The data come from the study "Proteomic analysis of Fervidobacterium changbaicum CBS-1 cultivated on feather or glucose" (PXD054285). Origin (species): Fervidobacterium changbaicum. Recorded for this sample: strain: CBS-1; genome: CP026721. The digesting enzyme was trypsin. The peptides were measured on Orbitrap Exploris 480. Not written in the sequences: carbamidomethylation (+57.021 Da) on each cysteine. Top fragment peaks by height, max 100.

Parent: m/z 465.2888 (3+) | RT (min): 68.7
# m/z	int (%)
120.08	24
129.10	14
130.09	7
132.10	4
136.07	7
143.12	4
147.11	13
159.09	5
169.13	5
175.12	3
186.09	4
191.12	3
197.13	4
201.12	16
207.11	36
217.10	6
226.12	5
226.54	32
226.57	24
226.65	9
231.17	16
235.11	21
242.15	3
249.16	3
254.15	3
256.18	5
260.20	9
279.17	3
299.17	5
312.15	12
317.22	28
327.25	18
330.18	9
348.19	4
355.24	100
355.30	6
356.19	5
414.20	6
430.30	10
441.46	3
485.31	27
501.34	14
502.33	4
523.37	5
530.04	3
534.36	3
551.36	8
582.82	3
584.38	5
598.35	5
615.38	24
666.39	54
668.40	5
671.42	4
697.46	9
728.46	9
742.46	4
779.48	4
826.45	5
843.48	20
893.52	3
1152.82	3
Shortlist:
  RVVPVDLNAIGLK | 99%
Chemical formula: C63H112N18O17
Mass error: -0.5 ppm
Explained intensity: 60%
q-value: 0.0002
From protein: ABC transporter substrate-binding protein (CBS1_05560, A0ABX5QRY7)
Residues: 96-108
Order not fixed by the main ion series: R1-V2
Fragment matches:
b2-NH3^2	120.08
y1-H2O	129.10
y1-NH3	130.09
y1	147.11
internal VP-CO	169.13
internal NA	186.09
internal VP	197.13
b4^2	226.65
internal AIG	242.15
b2	256.18
y2	260.20
internal LNA	299.17
internal PVD	312.15
y3	317.22
a3	327.25
b3	355.24
internal NAIG	356.19
internal DLNA	414.20
y4	430.30
y5	501.34
a5	523.37
b5	551.36
y6-NH3	598.35
y6	615.38
b6	666.39
y7	728.46
b7	779.48
y8	843.48
b8	893.52